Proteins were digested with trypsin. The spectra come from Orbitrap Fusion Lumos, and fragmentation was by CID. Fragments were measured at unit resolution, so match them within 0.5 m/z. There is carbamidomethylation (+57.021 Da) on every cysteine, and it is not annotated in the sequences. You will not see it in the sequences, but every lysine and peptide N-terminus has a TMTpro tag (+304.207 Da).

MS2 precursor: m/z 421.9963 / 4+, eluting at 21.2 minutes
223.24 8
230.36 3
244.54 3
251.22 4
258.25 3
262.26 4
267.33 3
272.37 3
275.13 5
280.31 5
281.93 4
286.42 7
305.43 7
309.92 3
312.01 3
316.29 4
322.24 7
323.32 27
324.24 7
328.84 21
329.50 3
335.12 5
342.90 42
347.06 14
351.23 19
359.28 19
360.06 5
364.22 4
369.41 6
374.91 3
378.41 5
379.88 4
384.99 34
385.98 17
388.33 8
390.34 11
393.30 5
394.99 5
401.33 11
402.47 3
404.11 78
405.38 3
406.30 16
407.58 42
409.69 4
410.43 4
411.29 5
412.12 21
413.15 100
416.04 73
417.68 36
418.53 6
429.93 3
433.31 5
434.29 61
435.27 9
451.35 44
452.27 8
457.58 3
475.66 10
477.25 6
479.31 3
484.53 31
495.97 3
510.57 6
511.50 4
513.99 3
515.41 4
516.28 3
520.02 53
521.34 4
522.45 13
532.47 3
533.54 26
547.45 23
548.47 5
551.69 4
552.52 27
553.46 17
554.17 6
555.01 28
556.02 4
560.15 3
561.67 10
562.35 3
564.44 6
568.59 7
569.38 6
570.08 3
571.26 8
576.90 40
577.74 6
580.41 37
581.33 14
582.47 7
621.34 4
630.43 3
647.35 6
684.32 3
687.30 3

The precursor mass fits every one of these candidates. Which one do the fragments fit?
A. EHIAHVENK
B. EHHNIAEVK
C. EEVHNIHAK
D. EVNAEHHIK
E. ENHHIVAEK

EVNAEHHIK, choice D. In terms of matched b and y ions, the counts are 10 for A, 9 for B, 12 for C, 17 for D and 13 for E.

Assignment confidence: high
Matched peaks:
- 434.29: b1
- 520.02: y6^2
- 451.35: y1
- 576.90: y7^2
- 417.68: prec-H2O^4
- 384.99: y7^3
- 484.53: y5^2
- 552.52: b7-H2O^2
- 323.32: y5^3
- 533.54: b2
- 547.45: y2-NH3
- 406.30: a1
- 347.06: y6^3
- 561.67: b7^2
- 435.27: b1 iso1
- 452.27: y1 iso1
- 647.35: b3
- 564.44: y2
- 548.47: y2-NH3 iso1